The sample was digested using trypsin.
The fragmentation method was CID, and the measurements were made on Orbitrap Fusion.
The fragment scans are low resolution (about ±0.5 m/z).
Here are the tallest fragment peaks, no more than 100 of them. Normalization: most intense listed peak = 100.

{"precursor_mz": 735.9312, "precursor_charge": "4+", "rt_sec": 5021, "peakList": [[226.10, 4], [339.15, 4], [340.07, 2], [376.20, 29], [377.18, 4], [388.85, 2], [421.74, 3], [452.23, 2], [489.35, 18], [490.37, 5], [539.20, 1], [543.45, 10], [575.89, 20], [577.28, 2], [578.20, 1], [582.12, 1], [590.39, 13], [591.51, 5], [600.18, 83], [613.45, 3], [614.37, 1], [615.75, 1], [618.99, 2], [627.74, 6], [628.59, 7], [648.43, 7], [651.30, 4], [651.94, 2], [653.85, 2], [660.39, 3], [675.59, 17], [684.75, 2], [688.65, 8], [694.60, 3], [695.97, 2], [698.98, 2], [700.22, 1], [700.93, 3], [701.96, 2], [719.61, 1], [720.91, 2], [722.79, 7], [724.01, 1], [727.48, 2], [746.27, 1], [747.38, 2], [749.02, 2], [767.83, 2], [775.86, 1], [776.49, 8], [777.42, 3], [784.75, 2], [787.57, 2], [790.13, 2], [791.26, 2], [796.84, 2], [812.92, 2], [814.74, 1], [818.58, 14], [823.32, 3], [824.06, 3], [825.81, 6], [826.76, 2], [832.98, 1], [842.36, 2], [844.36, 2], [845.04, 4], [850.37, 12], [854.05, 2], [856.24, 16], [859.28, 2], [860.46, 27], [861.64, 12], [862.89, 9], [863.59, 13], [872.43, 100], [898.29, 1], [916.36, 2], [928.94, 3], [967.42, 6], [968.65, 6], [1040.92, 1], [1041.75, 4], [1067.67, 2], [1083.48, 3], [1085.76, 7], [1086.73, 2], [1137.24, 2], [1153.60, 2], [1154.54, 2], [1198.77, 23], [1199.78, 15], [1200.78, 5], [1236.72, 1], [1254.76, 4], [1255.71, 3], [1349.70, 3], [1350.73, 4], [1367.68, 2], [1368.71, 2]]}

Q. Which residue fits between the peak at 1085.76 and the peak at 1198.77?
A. The spacing of 113.01 matches leucine or isoleucine (L/I), whose residue mass is 113.08.

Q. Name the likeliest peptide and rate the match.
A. [TMT6plex]-GLFISLPQLPPSAVPAEFAWTIK[TMT6plex]
How sure: secure
Not ruled out: none found

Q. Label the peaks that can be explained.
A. [(376.20, "y1"), (489.35, "y2"), (590.39, "y3"), (776.49, "y4"), (872.43, "y14²⁺"), (660.39, "b4"), (860.46, "b6"), (1085.76, "b8"), (543.45, "b8²⁺"), (1198.77, "b9"), (600.18, "b9²⁺"), (377.18, "y1 M+1"), (490.37, "y2 M+1"), (591.51, "y3 M+1"), (777.42, "y4 M+1"), (861.64, "b6 M+1"), (1086.73, "b8 M+1"), (1199.78, "b9 M+1")]

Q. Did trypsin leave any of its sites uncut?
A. Zero missed sites.

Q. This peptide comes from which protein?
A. Tissue alpha-L-fucosidase (FUCA1, P04066), residues 439 to 461.

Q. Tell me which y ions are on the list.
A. y1, y2, y3, y4 and y14.

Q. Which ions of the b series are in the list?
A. b4, b6, b8 and b9.